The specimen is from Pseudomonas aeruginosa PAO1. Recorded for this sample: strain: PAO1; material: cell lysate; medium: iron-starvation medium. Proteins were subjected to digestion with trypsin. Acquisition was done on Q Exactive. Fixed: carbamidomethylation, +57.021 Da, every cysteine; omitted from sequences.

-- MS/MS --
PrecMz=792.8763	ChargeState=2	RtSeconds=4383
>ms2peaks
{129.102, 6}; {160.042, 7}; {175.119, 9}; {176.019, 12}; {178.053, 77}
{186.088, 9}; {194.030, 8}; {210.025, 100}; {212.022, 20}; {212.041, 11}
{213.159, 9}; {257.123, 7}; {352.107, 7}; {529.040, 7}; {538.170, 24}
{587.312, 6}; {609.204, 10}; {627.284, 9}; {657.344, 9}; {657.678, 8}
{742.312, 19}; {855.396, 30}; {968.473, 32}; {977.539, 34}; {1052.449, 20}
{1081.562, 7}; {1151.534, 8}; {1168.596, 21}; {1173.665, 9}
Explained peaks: 175.119 (y1); 627.284 (y5); 742.312 (y6); 855.396 (y7); 968.473 (y8); 1081.562 (y9); 1168.596 (y10); 186.088 (b2); 257.123 (b3)
Call: ANACSLLIDEHGER
Confidence: secure, 99%
Alternatives: none found
Modified residues: only the fixed ones | Elemental formula: C64H105N21O24S | Precursor mass error: +1.2 ppm | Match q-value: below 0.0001 | Species: Pseudomonas aeruginosa | Measured neutral mass: 1583.738 Da | Order not shown by the fragments: A1-N2, E10-E13